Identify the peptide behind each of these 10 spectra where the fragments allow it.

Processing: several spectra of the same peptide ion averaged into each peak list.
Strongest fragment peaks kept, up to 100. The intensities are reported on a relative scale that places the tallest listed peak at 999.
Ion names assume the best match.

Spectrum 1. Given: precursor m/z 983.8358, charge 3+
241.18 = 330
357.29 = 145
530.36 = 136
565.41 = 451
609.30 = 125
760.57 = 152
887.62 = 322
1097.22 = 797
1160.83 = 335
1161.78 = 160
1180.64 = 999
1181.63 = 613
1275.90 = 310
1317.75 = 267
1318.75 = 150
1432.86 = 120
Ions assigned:
- 565.41: y5
- 1180.64: y10
- 1317.75: y11 +H
- 1160.83: y20 2+
- 1275.90: y22 2+ +MV
- 760.57: b14 2+
- 1181.63: y10 isotope
- 1318.75: y11 isotope
Putative peptide: SAIKMVEPGHLDQLLHPQFENPSAYK
Match confidence: tentative, 60%

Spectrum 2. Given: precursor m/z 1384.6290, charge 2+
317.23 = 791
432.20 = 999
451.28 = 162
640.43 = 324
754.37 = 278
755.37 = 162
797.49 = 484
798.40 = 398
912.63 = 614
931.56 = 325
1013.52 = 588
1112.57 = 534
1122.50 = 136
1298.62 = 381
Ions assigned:
- 317.23: y3 +GIK
- 432.20: y4 +N(+0.98)
- 797.49: y7 +AFF
- 912.63: y8 +D
- 1013.52: y9 +T
- 1112.57: y10 +V
- 754.37: b13-H2O
- 755.37: b13-H2O isotope
Putative peptide: SGGGGGGGGGGGGGGSGGAN(+0.98)VANVVTDAFFN(+0.98)GIK
Match confidence: doubtful, 35%
Other contenders: SGGGGGGGGGGGGGGSGGANVAN(+0.98)VVTDAFFN(+0.98)GIK (doubtful, 20%)
These differ only in where the modification sits.

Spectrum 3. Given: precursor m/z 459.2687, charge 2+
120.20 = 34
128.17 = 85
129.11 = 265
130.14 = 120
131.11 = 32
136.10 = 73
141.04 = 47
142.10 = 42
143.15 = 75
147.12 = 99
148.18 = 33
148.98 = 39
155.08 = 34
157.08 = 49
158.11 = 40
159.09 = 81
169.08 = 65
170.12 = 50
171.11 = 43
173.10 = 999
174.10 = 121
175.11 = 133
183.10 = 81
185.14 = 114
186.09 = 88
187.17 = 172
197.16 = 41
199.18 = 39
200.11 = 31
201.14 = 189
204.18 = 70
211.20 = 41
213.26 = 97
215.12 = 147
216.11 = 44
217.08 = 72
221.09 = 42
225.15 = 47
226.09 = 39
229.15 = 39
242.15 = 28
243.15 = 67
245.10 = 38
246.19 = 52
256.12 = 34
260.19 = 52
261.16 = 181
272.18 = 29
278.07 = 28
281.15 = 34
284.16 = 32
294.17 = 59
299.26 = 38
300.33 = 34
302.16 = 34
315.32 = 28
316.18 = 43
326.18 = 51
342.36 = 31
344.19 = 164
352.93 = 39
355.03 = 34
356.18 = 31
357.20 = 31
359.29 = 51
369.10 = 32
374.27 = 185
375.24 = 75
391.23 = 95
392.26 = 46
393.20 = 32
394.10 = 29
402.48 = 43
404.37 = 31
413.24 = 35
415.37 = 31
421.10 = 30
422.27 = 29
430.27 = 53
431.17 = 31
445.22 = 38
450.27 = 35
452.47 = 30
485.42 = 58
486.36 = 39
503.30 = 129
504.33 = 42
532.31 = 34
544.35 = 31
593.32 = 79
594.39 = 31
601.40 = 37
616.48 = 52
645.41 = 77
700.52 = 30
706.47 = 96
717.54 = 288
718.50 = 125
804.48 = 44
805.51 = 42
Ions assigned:
- 147.12: y1 +K
- 204.18: y2 +G
- 261.16: y3 +G
- 374.27: y4 +L
- 503.30: y5 +E
- 616.48: y6 +L
- 717.54: y7 +T
- 201.14: b2 +TV
- 302.16: b3 +T
- 544.35: b5 +LE
- 129.11: y1-H2O
- 187.17: y2-NH3
- 183.10: b2-H2O
- 284.16: b3-H2O
- 173.10: a2
- 504.33: y5 isotope
- 718.50: y7 isotope
Putative peptide: TVTLELGGK
Match confidence: confident, 99%

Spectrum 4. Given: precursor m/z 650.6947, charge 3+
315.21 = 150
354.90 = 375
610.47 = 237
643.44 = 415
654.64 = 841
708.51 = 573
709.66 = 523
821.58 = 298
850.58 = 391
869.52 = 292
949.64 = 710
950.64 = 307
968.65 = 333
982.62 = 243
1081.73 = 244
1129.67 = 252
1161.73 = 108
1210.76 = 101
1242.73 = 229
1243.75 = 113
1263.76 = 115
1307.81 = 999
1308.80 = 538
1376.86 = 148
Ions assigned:
- 708.51: y6
- 354.90: y6 2+
- 821.58: y7 +I
- 968.65: y8 +F
- 1081.73: y9 +L
- 1210.76: y10 +E
- 1307.81: y11 +P
- 654.64: y11 2+
- 643.44: b6
- 869.52: b8 +PE
- 982.62: b9 +L
- 1129.67: b10 +F
- 1242.73: b11 +I
- 1243.75: b11 isotope
- 1308.80: y11 isotope
Putative peptide: SKLDAQPELFIHLVPDK
Match confidence: fairly confident, 90%

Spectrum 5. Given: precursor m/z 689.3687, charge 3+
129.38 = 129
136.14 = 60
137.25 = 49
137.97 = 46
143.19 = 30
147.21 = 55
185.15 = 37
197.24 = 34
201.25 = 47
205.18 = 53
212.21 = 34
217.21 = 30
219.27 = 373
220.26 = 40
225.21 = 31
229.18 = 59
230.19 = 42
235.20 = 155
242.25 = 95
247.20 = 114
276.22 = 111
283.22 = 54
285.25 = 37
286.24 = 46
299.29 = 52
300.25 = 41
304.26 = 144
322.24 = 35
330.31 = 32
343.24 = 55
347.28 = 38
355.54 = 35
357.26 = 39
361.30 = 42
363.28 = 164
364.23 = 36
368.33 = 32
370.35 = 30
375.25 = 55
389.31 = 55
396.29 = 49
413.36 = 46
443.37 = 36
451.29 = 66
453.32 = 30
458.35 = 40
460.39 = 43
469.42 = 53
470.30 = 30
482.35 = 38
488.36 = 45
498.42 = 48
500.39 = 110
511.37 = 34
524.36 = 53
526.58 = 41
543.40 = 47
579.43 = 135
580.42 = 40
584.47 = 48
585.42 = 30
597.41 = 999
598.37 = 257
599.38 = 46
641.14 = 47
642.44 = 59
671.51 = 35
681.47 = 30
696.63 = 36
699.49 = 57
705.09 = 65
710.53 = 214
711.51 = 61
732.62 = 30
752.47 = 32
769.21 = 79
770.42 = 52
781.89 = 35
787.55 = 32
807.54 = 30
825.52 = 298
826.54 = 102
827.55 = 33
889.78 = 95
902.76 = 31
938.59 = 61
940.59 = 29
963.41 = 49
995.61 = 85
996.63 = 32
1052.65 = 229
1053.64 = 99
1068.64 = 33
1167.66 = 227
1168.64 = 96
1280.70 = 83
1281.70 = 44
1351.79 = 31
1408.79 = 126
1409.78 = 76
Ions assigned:
- 147.21: y1 +K
- 276.22: y2 +E
- 363.28: y3 +S
- 500.39: y4 +H
- 597.41: y5 +P
- 710.53: y6 +I
- 825.52: y7 +D
- 938.59: y8 +L
- 995.61: y9 +G
- 1052.65: y10 +G
- 1167.66: y11 +D
- 584.47: y11 2+
- 1280.70: y12 +L
- 1351.79: y13 +A
- 1408.79: y14 +G
- 705.09: y14 2+
- 247.20: b2 +VF
- 304.26: b3 +G
- 375.25: b4 +A
- 488.36: b5 +L
- 482.35: y4-H2O
- 579.43: y5-H2O
- 229.18: b2-H2O
- 286.24: b3-H2O
- 357.26: b4-H2O
- 219.27: a2
- 364.23: y3 isotope
- 598.37: y5 isotope
- 711.51: y6 isotope
- 826.54: y7 isotope
- 1053.64: y10 isotope
- 1168.64: y11 isotope
- 1281.70: y12 isotope
- 1409.78: y14 isotope
Putative peptide: VFGALK(+42.01)GALDGGLDIPHSEK
Match confidence: confident, 99%

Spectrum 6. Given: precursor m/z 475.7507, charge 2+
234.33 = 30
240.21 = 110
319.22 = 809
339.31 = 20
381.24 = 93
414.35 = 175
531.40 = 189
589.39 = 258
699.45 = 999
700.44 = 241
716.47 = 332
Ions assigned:
- 319.22: y3 +DGK
- 531.40: y5 +VL
- 716.47: y7 +QG
- 414.35: y4-H2O
- 699.45: y7-NH3
- 700.44: y7-NH3 isotope
Putative peptide: SFQGVLDGK
Match confidence: fairly confident, 90%

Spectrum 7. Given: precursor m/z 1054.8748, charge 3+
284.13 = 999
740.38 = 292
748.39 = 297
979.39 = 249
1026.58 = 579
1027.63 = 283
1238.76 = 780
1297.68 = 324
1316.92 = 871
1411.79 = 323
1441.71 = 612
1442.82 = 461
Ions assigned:
- 284.13: y2 +HK
- 1026.58: y10
- 1297.68: y13 +GVD
- 1441.71: y15 +SG
- 1238.76: y24 2+
- 1316.92: y26 2+ +VG
- 1027.63: y10 isotope
- 1442.82: y15 isotope
Putative peptide: TIQSTVGPDEHVIC(+57.02)ALSGGVDSTVAATLVHK
Match confidence: tentative, 60%

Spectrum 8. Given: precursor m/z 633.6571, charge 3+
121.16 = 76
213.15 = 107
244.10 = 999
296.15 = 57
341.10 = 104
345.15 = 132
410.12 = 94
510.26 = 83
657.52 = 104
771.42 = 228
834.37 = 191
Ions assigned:
- 244.10: y2 +PK
- 771.42: y7
- 345.15: b3 +TDK
- 834.37: b8
- 296.15: b5-H2O 2+
Putative peptide: TDKTYPAGFM(+15.99)DVISIPK
Match confidence: fairly confident, 90%

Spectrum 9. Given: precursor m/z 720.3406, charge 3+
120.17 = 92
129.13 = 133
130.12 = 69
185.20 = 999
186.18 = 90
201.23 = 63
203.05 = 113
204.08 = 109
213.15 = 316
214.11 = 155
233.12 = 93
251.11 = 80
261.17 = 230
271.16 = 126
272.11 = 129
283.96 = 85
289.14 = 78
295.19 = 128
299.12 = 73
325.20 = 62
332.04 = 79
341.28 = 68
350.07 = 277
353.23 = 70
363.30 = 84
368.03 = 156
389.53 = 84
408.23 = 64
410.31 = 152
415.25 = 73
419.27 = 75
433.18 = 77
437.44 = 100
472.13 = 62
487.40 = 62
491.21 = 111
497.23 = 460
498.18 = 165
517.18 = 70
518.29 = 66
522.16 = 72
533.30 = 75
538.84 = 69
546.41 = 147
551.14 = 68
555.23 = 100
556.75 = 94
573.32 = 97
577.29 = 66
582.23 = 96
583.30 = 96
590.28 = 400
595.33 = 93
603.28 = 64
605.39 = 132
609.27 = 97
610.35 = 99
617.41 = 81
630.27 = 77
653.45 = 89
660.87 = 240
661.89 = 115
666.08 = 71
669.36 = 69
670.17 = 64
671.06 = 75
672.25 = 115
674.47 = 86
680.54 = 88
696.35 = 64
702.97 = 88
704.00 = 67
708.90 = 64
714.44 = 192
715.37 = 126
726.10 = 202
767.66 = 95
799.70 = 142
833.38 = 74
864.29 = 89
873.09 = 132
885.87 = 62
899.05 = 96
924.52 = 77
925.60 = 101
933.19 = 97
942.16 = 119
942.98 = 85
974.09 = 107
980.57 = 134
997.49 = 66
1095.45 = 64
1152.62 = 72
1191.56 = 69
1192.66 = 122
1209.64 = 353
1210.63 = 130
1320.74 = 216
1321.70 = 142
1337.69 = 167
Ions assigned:
- 261.17: y3 +GGK
- 419.27: y5 +GT
- 533.30: y6 +N
- 590.28: y7 +G
- 833.38: y9 +DK
- 980.57: y10 +F
- 1095.45: y11 +D
- 1152.62: y12 +G
- 1209.64: y13 +G
- 605.39: y13 2+
- 1337.69: y14 +Q
- 669.36: y14 2+
- 726.10: y15 2+ +I
- 799.70: y16 2+ +M(+15.99)
- 873.09: y17 2+ +F
- 974.09: y19 2+ +SD
- 213.15: b2 +VI
- 415.25: b4 +SD
- 129.13: y1-H2O
- 573.32: y7-NH3
- 1191.56: y13-H2O
- 185.20: a2
- 714.44: precursor-H2O 3+
- 120.17: immonium F
- 1210.63: y13 isotope
Putative peptide: VISDFM(+15.99)IQGGDFDKGNGTGGK
Match confidence: confident, 99%

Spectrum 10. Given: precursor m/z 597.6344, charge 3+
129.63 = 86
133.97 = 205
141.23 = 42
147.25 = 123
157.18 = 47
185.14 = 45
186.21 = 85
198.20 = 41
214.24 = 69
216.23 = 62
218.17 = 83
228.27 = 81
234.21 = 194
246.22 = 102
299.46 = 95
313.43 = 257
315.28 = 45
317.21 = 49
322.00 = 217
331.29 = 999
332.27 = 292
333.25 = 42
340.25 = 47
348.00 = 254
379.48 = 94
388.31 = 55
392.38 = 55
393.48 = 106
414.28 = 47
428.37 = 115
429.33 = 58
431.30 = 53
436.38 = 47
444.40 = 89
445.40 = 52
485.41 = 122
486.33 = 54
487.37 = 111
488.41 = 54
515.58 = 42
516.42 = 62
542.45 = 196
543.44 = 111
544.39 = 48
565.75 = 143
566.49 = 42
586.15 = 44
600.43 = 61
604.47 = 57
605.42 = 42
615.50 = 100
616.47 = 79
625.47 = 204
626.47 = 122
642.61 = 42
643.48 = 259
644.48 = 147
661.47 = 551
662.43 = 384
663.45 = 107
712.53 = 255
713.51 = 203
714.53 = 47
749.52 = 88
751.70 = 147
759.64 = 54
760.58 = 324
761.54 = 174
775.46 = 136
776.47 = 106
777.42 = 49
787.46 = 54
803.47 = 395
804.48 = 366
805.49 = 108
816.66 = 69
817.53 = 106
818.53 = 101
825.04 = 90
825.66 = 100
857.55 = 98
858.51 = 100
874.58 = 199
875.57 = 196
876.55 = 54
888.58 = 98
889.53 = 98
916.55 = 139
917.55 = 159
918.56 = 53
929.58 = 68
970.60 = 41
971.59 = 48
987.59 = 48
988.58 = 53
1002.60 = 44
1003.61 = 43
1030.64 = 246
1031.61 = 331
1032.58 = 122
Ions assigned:
- 147.25: y1 +K
- 234.21: y2 +S
- 331.29: y3 +P
- 444.40: y4 +I
- 604.47: y5 +C(+57.02)
- 661.47: y6 +G
- 760.58: y7 +V
- 988.58: y9 +LN(+0.98)
- 214.24: b2 +RG
- 315.28: b3 +T
- 428.37: b4 +L
- 485.41: b5 +G
- 542.45: b6 +G
- 643.48: b7 +T
- 803.47: b8 +C(+57.02)
- 916.55: b9 +L
- 1031.61: b10 +N(+0.98)
- 516.42: b10 2+
- 216.23: y2-H2O
- 857.55: y8-H2O
- 858.51: y8-NH3
- 970.60: y9-H2O
- 971.59: y9-NH3
- 393.48: b8-H2O 2+
- 186.21: a2
- 615.50: a7
- 625.47: b7-H2O or y11 2+
- 486.33: b5 isotope
- 761.54: y7 isotope
- 1032.58: b10 isotope
Putative peptide: RGTLGGTC(+57.02)LN(+0.98)VGC(+57.02)IPSK
Match confidence: confident, 99%

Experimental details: Source species: Zea mays. The experiment used HCD for fragmentation. Fragment masses are of low resolution, good to about 0.5 m/z.